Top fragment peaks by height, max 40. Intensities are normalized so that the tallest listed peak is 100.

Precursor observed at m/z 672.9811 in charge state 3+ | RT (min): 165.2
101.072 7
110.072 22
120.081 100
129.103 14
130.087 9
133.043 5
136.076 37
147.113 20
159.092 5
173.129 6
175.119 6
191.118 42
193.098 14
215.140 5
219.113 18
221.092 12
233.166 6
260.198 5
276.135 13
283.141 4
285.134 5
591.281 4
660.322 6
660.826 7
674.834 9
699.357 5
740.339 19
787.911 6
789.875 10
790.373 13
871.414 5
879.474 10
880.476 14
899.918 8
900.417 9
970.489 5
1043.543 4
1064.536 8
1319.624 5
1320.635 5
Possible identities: {"AFGYVC[Carbamidomethyl]GGEGQHQ[Deamidated]FFAIK": "uncertain", "AFGYVC[Carbamidomethyl]GGEGQ[Deamidated]HQFFAIK": "uncertain"}
The doubt is over which residue is modified.
Taxon: Homo sapiens
Explained peaks for the first candidate:
101.072 7 imm Q
110.072 22 imm H
120.081 100 imm F
129.103 14 y1-H2O
130.087 9 y1-NH3
133.043 5 imm C(cam)
136.076 37 imm Y
147.113 20 y1
159.092 5 unknown
173.129 6 unknown
175.119 6 unknown
191.118 42 a2
193.098 14 int(GY-CO)
215.140 5 unknown
219.113 18 b2
221.092 12 int(GY)
233.166 6 unknown
260.198 5 y2
276.135 13 b3
283.141 4 unknown
285.134 5 unknown
591.281 4 unknown
660.322 6 y12^2
660.826 7 y12^2+i
674.834 9 unknown
699.357 5 unknown
740.339 19 y13^2
787.911 6 unknown
789.875 10 y14^2
790.373 13 y14^2+i
871.414 5 y15^2
879.474 10 unknown
880.476 14 unknown
899.918 8 y16^2
900.417 9 y16^2+i
970.489 5 unknown
1043.543 4 unknown
1064.536 8 unknown
1319.624 5 unknown
1320.635 5 unknown

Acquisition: The sample was prepared from Homo sapiens. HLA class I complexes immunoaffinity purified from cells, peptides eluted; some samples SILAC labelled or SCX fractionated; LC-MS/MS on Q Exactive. Sample conditions: material: cells; extract: HLA class I bound peptides (immunoprecipitation); fraction: SCX fraction 3. Fragmentation mode: HCD.